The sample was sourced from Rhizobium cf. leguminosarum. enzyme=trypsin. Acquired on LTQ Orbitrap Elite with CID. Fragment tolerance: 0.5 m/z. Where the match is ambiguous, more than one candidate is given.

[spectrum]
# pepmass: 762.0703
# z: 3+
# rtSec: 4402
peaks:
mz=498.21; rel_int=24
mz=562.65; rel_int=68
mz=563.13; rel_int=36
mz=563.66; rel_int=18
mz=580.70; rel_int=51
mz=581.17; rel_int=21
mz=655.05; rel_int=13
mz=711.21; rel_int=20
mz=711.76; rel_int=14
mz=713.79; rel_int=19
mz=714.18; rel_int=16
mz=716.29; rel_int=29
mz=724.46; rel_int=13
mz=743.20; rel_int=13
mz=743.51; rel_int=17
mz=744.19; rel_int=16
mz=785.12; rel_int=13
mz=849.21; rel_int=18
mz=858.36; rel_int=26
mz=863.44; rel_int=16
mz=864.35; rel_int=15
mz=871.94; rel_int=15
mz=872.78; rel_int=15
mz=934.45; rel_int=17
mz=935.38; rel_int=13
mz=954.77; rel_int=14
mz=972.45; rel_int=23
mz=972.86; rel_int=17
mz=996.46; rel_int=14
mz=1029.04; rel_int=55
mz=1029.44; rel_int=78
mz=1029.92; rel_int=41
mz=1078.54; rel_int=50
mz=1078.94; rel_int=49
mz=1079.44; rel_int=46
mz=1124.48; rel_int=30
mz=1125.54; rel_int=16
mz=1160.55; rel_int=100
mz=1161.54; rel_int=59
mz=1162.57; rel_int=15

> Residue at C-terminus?
That is lysine (K).

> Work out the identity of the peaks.
716.29 y8, 863.44 y9, 934.45 y10, 1160.55 y12, 580.70 y12^2, 713.79 y14^2, 871.94 y17^2, 972.45 y19^2, 1029.44 y20^2, 1078.54 y21^2, 858.36 b8, 498.21 b9^2, 1124.48 b10, 562.65 b10^2, 711.21 b13^2, 785.12 b14^2, 954.77 b18^2, 935.38 y10 M+1, 1125.54 b10 M+1, 1161.54 y12 M+1

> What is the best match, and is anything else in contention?
KVLSDMAIHEPEAFGALVSAAK 99%

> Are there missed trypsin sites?
Yes, 1; the enzyme did not cut after K1.

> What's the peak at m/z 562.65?
Assignment for m/z 562.65: b10^2, i.e. the first 10 residues (KVLSDMAIHE), charge 2+.

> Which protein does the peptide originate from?
Large ribosomal subunit protein bL20 (rplT, A0A154ILC1, Rhizobium leguminosarum), residues 93 to 114 (other genes whose proteins hold it: 1).

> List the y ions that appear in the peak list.
y8, y9, y10, y12, y14, y17, y19, y20 and y21.